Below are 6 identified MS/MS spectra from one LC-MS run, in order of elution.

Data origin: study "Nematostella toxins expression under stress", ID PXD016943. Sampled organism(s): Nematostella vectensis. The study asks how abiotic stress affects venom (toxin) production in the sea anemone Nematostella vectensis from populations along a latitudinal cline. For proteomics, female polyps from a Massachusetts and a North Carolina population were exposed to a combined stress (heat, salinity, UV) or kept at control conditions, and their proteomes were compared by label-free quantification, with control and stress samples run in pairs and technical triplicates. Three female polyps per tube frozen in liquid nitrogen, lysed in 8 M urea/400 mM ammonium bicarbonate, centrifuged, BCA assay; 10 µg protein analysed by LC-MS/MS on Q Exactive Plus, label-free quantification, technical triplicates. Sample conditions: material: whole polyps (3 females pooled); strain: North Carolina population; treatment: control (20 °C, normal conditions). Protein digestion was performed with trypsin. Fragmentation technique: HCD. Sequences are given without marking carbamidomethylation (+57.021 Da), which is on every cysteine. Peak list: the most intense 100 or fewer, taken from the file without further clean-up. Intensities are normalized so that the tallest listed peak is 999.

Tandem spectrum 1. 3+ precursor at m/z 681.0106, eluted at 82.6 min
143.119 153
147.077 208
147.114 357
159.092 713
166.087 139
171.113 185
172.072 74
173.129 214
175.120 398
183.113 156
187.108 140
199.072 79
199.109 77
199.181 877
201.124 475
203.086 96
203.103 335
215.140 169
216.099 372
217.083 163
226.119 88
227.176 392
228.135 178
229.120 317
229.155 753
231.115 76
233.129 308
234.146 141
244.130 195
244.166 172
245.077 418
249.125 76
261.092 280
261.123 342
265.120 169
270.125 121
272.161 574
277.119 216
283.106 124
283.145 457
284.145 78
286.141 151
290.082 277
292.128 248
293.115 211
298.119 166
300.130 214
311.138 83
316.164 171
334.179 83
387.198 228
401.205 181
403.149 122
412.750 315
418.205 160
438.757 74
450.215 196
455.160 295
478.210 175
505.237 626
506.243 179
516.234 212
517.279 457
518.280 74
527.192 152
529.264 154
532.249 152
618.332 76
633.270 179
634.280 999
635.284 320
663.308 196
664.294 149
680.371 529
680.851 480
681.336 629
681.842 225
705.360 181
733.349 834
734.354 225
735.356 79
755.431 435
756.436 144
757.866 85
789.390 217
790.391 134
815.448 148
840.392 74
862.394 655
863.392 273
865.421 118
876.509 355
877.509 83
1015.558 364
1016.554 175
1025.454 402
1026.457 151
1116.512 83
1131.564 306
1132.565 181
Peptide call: LIDKDGLPYYEVESNER picked at isotope +1 (99%)
What each peak is:
  175.120 y1+
  418.205 y3+
  505.237 y4+
  634.280 y5+
  733.349 y6+
  862.394 y7+
  1025.454 y8+
  227.176 b2+
  755.431 b7+
  1015.558 b9+
  199.181 a2+
  286.141 internal-DGL
  506.243 y4+ isotope
  635.284 y5+ isotope
  734.354 y6+ isotope
  735.356 y6+ 2nd isotope
  756.436 b7+ isotope
  863.392 y7+ isotope
  1016.554 b9+ isotope
  1026.457 y8+ isotope

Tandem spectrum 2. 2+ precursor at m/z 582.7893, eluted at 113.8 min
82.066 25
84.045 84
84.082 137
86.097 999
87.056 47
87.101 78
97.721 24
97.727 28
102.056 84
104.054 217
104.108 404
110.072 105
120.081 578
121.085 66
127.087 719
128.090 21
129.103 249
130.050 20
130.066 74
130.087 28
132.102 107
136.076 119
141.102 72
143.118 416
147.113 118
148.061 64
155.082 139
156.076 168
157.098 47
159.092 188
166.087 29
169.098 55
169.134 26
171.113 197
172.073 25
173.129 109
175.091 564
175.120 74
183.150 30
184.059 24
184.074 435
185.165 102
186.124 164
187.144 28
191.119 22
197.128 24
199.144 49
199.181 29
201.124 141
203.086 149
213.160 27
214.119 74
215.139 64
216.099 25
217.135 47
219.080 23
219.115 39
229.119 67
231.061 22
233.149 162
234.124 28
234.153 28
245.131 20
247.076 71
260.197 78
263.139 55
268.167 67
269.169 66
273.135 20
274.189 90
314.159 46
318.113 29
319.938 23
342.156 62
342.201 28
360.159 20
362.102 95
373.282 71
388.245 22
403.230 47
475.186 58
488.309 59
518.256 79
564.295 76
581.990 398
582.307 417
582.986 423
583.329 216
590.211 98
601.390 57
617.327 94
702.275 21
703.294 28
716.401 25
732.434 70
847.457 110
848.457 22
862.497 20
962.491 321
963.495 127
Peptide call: AMDDMIDILK (98%)
What each peak is:
  147.113 y1+
  260.197 y2+
  373.282 y3+
  488.309 y4+
  601.390 y5+
  732.434 y6+
  847.457 y7+
  962.491 y8+
  203.086 b2+
  318.113 b3+
  129.103 y1-H2O+
  130.087 y1-NH3+
  175.091 a2+
  342.201 internal-IDI
  360.159 internal-DMI
  362.102 internal-MDD
  475.186 internal-DDMI
  84.082 imm. K-NH3
  86.097 imm. L/I
  104.054 imm. M
  87.101 imm. L/I isotope
  848.457 y7+ isotope
  963.495 y8+ isotope

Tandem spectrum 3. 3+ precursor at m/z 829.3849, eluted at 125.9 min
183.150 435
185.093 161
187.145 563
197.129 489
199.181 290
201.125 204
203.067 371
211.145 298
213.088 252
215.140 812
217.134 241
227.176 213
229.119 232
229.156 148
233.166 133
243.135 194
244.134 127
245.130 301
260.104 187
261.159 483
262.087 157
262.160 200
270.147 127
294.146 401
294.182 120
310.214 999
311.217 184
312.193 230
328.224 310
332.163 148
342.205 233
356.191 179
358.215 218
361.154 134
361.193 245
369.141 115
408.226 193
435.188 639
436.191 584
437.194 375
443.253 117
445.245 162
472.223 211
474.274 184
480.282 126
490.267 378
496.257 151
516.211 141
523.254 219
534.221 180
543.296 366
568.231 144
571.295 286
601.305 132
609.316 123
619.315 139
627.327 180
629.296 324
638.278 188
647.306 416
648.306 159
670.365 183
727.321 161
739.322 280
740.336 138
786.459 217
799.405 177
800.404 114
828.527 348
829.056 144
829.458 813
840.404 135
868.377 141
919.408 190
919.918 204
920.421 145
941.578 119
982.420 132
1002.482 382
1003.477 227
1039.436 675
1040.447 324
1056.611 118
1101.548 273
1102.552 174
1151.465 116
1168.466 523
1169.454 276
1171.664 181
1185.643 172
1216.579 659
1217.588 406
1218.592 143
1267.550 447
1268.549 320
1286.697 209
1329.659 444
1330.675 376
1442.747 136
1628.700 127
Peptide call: SDSPFLPITCVVEGNETDDFNK picked at isotope +2 (99%)
What each peak is:
  261.159 y2+
  408.226 y3+
  523.254 y4+
  638.278 y5+
  739.322 y6+
  868.377 y7+
  982.420 y8+
  1039.436 y9+
  1168.466 y10+
  1267.550 y11+
  919.408 y16++
  203.067 b2+
  534.221 b5+
  647.306 b6+
  244.134 y2-NH3+
  1151.465 y10-NH3+
  369.141 b4-H2O+
  516.211 b5-H2O+
  629.296 b6-H2O+
  619.315 a6+
  294.182 internal-PIT-H2O
  312.193 internal-PIT
  332.163 internal-SPF
  358.215 internal-PFL
  361.154 internal-TCV
  445.245 internal-SPFL
  472.223 internal-PITC
  571.295 internal-PITCV
  670.365 internal-PITCVV
  262.160 y2+ isotope
  648.306 b6+ isotope
  919.918 y16++ isotope
  920.421 y16++ 2nd isotope
  1040.447 y9+ isotope
  1268.549 y11+ isotope

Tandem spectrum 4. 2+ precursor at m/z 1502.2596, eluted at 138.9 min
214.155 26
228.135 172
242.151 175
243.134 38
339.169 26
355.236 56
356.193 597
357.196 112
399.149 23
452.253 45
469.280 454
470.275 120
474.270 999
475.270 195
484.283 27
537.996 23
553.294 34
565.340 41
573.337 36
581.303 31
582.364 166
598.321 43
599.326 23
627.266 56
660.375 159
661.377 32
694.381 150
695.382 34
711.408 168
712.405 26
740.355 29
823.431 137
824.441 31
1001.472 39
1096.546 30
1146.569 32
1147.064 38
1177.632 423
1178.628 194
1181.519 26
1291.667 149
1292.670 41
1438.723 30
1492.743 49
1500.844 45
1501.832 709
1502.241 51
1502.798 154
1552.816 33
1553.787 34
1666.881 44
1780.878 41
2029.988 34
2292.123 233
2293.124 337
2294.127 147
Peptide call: NIQILEPGDELDLNFNPGSIYSVPTTR picked at isotope +1 (90%)
What each peak is:
  474.270 y4+
  573.337 y5+
  660.375 y6+
  823.431 y7+
  1177.632 y11+
  1291.667 y12+
  1438.723 y13+
  1780.878 y16+
  2292.123 y21+
  1146.569 y21++
  228.135 b2+
  356.193 b3+
  469.280 b4+
  582.364 b5+
  711.408 b6+
  339.169 b3-NH3+
  452.253 b4-NH3+
  565.340 b5-NH3+
  694.381 b6-NH3+
  1492.743 parent-H2O++
  214.155 internal-IQ-CO
  242.151 internal-IQ
  243.134 internal-LE
  355.236 internal-IQI
  627.266 internal-PGDELD
  357.196 b3+ isotope
  475.270 y4+ isotope
  661.377 y6+ isotope
  695.382 b6-NH3+ isotope
  824.441 y7+ isotope
  1147.064 y21++ isotope
  1178.628 y11+ isotope
  1292.670 y12+ isotope
  2293.124 y21+ isotope
  2294.127 y21+ 2nd isotope

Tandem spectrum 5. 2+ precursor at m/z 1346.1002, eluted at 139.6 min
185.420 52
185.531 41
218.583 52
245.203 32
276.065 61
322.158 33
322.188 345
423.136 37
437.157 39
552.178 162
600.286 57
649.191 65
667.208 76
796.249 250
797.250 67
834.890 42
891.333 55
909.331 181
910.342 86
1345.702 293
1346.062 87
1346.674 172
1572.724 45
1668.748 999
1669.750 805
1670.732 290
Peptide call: DCFEDELIPVFEECGHIYDFR picked at isotope +1 (90%)
What each peak is:
  322.188 y2+
  600.286 y4+
  1668.748 y13+
  834.890 y13++
  276.065 b2+
  423.136 b3+
  552.178 b4+
  667.208 b5+
  796.249 b6+
  909.331 b7+
  649.191 b5-H2O+
  891.333 b7-H2O+
  797.250 b6+ isotope
  910.342 b7+ isotope
  1669.750 y13+ isotope

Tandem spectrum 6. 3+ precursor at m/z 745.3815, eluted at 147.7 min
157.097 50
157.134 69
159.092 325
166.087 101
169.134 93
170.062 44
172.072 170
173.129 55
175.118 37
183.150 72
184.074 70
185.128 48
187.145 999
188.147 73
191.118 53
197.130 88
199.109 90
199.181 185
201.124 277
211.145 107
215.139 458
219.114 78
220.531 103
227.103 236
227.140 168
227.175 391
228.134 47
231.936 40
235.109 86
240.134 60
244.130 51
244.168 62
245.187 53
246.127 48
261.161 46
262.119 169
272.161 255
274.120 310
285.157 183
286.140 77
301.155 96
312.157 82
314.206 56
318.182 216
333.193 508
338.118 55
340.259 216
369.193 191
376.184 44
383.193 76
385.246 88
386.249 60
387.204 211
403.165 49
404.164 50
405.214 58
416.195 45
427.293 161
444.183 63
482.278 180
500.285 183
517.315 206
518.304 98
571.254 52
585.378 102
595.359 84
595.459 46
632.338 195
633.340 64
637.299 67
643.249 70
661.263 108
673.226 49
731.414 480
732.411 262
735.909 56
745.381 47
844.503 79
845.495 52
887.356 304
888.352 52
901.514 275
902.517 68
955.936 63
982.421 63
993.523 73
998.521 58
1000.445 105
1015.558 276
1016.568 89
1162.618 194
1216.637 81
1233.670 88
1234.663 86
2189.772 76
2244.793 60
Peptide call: TLGGGDCPELAFNGIVDAIWK picked at isotope +1 (90%)
What each peak is:
  333.193 y2+
  517.315 y4+
  632.338 y5+
  731.414 y6+
  844.503 y7+
  901.514 y8+
  1015.558 y9+
  1162.618 y10+
  1233.670 y11+
  215.139 b2+
  272.161 b3+
  661.263 b7+
  887.356 b9+
  1000.445 b10+
  500.285 y4-NH3+
  998.521 y9-NH3+
  1216.637 y11-NH3+
  197.130 b2-H2O+
  643.249 b7-H2O+
  982.421 b10-H2O+
  187.145 a2+
  244.168 a3+
  157.134 internal-LA-CO
  172.072 internal-NG
  185.128 internal-LA
  191.118 internal-AF-CO
  199.109 internal-PE-CO
  219.114 internal-AF
  227.103 internal-PE
  228.134 internal-LGG
  262.119 internal-FN
  285.157 internal-NGI
  286.140 internal-VDA
  159.092 imm. W
  188.147 a2+ isotope
  633.340 y5+ isotope
  732.411 y6+ isotope
  888.352 b9+ isotope
  902.517 y8+ isotope
  1016.568 y9+ isotope
  1234.663 y11+ isotope